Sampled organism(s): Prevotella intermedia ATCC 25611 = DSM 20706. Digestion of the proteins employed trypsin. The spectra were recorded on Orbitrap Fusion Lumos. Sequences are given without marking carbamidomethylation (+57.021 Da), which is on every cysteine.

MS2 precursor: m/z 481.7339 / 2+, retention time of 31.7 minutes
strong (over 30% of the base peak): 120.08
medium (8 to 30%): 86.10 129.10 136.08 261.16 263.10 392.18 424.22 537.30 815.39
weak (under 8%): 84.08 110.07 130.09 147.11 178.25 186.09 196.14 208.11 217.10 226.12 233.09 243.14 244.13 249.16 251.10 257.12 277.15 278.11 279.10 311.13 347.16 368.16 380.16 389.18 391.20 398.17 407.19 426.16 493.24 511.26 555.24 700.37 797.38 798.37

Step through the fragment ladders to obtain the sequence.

Precursor: m/z 481.7339; charge: 2+; neutral mass: 961.453 Da.

y series, C-terminal residue first, counted from water plus a proton (19.018):
y1 147.11: +128.09 = K
y2 261.16: +114.05 = N
y3 424.22: +163.06 = Y
y4 537.30: +113.08 = L/I
y5 700.37: +163.07 = Y
y6 815.39: +115.02 = perhaps D
Between the last y ion and the whole peptide (MH+): 147.07 = F

b series read N-terminus first; origin at a proton (1.007):
b2 263.10: +262.09 = a mass that would fit D + F, or M + M
b3 426.16: +163.06 = Y

The steps fix F[gap 115.02]YLYNK, where a mass stands for residues that they leave open. L is written for L/I.

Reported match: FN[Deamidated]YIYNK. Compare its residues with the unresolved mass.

The gap of 115.02 is N[Deamidated], calculated 115.027.
The peptide's calculated mass is 961.455 Da.

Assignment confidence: high, 99%
Fragment ions: F immonium (120.08); y3 (424.22); y6 (815.39); y2 (261.16); Y immonium (136.08); y1-H2O (129.10); y4 (537.30); L/I immonium (86.10); b2 (263.10); internal N[Deamidated]YI (392.18); y5 (700.37); internal N[Deamidated]Y (279.10); y1 (147.11); internal N[Deamidated]Y-CO (251.10); a3 (398.17); y2-NH3 (244.13); internal YI-CO (249.16); y1-NH3 (130.09); internal YI (277.15); y3-NH3 (407.19); K-NH3 immonium (84.08); internal YN (278.11); y6-NH3 (798.37); internal IYN (391.20); b3 (426.16); y2-H2O (243.14); internal N[Deamidated]YIY (555.24)